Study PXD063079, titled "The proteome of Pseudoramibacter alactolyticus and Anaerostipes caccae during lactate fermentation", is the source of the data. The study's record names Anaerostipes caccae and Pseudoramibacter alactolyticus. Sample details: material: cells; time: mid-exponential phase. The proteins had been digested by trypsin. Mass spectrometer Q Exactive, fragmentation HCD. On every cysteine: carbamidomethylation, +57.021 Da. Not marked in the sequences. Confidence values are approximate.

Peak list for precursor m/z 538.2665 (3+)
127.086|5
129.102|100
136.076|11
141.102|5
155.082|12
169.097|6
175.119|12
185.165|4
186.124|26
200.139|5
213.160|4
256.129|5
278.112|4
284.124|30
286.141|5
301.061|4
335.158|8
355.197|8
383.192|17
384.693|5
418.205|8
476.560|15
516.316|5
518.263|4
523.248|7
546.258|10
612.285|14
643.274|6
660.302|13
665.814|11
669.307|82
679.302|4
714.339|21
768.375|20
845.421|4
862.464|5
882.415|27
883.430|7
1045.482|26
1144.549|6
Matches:
1. GKPGEVYNVGGHNER, confident
Chemical formula: C68H105N23O23
Monoisotopic mass: 1611.7754 Da
Error: +1.4 ppm
Explained intensity: 71%
Cleavages seen: 10 of 14
Order not fixed by the main ion series: G1-K2, G4-E5, G11-H12, N13-E14
Labelled peaks: int(PG-CO) = 127.086, Imm-Y = 136.076, int(PG) = 155.082, b2-NH3 = 169.097, y1 = 175.119, b2 = 186.124, int(YN) = 278.112, int(PGE) = 284.124, int(GEV) = 286.141, y6^2 = 335.158, int(PGEV) = 383.192, y7^2 = 384.693, y3 = 418.205, y13^3 = 476.560, y9^2 = 523.248, int(PGEVY) = 546.258, y5 = 612.285, int(PGEVYN) = 660.302, y12^2 = 665.814, y6 = 669.307, y13^2 = 714.339, y7 = 768.375, b8 = 845.421, y8 = 882.415, y9 = 1045.482, y10 = 1144.549